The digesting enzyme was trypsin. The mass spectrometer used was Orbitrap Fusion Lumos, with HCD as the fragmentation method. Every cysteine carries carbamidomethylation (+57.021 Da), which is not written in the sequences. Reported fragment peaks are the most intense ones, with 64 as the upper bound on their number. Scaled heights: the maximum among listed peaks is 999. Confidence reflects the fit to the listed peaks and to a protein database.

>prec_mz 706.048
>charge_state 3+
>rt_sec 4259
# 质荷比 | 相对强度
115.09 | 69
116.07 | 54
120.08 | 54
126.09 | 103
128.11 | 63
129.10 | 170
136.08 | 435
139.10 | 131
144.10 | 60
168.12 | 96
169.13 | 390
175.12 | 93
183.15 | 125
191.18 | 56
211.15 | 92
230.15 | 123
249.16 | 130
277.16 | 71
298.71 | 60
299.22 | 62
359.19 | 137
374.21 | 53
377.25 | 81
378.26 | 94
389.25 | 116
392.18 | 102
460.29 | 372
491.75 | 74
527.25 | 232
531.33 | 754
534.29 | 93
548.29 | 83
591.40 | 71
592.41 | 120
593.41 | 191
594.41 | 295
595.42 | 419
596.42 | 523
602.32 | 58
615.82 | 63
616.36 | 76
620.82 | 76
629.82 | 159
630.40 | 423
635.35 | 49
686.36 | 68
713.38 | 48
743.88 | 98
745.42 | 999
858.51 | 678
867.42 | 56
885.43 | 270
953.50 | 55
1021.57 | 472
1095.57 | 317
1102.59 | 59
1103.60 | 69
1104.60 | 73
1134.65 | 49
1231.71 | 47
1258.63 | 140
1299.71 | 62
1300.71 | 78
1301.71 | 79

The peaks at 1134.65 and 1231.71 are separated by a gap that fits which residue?
A gap of 97.06 fits proline (P), residue mass 97.05.

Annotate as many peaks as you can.
175.12: y1
389.25: y3
460.29: y4
531.33: y5
630.40: y6
745.42: y7
858.51: y8
1021.57: y9
1134.65: y10
1231.71: y11
616.36: y11²⁺
230.15: b2
359.19: b3
713.38: b7
885.43: b9
491.75: b10²⁺
1095.57: b11
548.29: b11²⁺
1258.63: b12
629.82: b12²⁺
686.36: b13²⁺
743.88: b14²⁺
867.42: b9-H2O
620.82: b12-H2O²⁺
183.15: internal PL-CO
211.15: internal PL
249.16: internal LY-CO
277.16: internal LY
374.21: internal PLY
392.18: internal YLD
527.25: internal PGSLGD
602.32: internal PLYLD
136.08: imm Y

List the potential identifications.
TKEPGSLGDPLYLDVAATLR, very strong, 99%